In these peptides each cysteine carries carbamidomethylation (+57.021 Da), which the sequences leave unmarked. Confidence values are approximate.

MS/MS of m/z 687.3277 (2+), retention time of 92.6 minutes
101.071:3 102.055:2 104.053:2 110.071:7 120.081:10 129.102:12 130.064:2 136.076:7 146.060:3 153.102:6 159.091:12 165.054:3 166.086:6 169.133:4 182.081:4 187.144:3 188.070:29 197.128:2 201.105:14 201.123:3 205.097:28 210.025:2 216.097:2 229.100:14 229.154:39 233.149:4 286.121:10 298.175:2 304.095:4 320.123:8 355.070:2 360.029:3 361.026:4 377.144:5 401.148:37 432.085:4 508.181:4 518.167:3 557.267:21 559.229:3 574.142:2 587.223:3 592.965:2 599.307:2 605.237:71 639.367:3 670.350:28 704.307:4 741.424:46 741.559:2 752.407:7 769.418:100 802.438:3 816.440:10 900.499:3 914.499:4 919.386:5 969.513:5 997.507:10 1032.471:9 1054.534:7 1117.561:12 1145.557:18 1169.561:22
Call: RTSPDLVPMGDW (99%)
PTMs: none; Calculated monoisotopic mass: 1372.6445 Da; Matched intensity: 65%; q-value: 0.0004; Species: Homo sapiens; Observed mass: 1372.641 Da
What each peak is:
| m/z | ion |
|---|---|
| 104.053 | Imm-M |
| 159.091 | Imm-W |
| 169.133 | int VP-CO |
| 197.128 | int VP |
| 201.105 | int PM-CO |
| 205.097 | y1 |
| 229.100 | int PM |
| 286.121 | int PMG |
| 304.095 | int MGD |
| 320.123 | y2 |
| 377.144 | y3 |
| 401.148 | int PMGD |
| 508.181 | y4 |
| 557.267 | b5 |
| 587.223 | y5-H2O |
| 605.237 | y5 |
| 670.350 | b6 |
| 704.307 | y6 |
| 741.424 | a7 |
| 769.418 | b7 |
| 969.513 | a9 |
| 997.507 | b9 |
| 1054.534 | b10 |
| 1169.561 | b11 |

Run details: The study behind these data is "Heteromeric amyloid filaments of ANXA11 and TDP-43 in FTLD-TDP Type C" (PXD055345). The biological source of the sample is Homo sapiens. Sample conditions: material: prefrontal cortex, sarkosyl-insoluble filament extract; clinical group: FTLD-TDP type C; extract: sarkosyl-insoluble, chymotrypsin digest; fraction: 5. The digestion used chymotrypsin. Instrument: Q Exactive Plus (fragmentation by HCD).